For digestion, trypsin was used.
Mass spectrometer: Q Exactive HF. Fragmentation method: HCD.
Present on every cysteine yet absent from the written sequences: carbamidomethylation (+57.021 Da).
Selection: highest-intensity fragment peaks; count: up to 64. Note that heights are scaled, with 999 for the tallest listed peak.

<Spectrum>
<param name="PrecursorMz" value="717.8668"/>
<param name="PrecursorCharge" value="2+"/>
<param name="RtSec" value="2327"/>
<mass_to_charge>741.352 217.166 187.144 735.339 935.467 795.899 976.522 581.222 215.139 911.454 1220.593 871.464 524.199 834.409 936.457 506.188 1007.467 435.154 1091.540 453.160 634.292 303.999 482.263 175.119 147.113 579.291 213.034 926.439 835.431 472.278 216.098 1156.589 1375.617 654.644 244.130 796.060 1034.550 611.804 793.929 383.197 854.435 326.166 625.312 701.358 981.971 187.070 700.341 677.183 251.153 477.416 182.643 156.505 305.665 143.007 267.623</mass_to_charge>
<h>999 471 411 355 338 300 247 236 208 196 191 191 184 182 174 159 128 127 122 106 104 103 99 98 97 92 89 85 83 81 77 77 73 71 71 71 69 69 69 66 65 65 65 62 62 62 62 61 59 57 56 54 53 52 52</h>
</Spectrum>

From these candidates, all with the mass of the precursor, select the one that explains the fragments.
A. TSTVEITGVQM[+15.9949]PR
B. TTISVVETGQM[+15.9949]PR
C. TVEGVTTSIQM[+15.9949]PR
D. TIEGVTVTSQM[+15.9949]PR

Answer: D (TIEGVTVTSQM[+15.9949]PR).

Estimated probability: 0.99
Peak annotations:
* 187.144 = a2
* 735.339 = y6
* 935.467 = y8
* 215.139 = b2
* 1220.593 = y11
* 871.464 = y8-CH4SO
* 834.409 = y7
* 1091.540 = y10
* 634.292 = y5
* 482.263 = b5-H2O
* 175.119 = y1
* 1156.589 = y11-CH4SO
* 1034.550 = y9
* 383.197 = b4-H2O
* 326.166 = b3-H2O